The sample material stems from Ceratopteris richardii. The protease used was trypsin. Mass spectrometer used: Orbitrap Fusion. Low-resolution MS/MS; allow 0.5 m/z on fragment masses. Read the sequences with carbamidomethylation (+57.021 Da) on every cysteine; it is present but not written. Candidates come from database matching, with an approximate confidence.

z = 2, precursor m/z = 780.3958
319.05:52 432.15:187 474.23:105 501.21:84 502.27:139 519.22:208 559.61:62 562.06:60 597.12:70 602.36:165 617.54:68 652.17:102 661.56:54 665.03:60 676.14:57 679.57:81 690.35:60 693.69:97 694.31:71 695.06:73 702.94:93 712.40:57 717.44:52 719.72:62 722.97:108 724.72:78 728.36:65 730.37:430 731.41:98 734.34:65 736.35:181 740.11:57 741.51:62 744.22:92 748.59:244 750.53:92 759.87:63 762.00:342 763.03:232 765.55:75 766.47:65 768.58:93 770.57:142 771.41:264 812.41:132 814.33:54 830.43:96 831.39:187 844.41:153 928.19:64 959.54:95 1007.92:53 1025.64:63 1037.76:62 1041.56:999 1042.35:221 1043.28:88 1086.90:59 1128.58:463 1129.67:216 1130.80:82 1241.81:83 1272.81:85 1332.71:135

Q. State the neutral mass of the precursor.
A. 1558.777 Da, calculated as (m/z − 1.00728) × 2.

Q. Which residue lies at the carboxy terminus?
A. R (arginine).

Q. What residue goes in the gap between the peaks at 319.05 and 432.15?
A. Here the gap is 113.10, a match for leucine or isoleucine (L/I) with its residue mass of 113.08.

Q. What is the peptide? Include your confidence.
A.
* M(+15.99)GNISPLTGAQGEIR | 0.99

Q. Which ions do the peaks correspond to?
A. 319.05 b(3) | 432.15 b(4) | 474.23 y(4) | 501.21 b(5)-18 | 502.27 b(5)-17 | 519.22 b(5) | 602.36 y(5) | 730.37 y(7) | 731.41 y(7) iso1 | 771.41 prec-18^2+ | 812.41 b(8)-18 | 814.33 y(8)-17 | 830.43 b(8) | 831.39 y(8) | 1041.56 y(10) | 1128.58 y(11) | 1129.67 y(11) iso1 | 1241.81 y(12)

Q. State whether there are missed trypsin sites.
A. No missed sites.

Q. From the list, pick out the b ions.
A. b3, b4, b5 and b8.

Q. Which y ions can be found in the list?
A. y4, y5, y7, y8, y10, y11 and y12.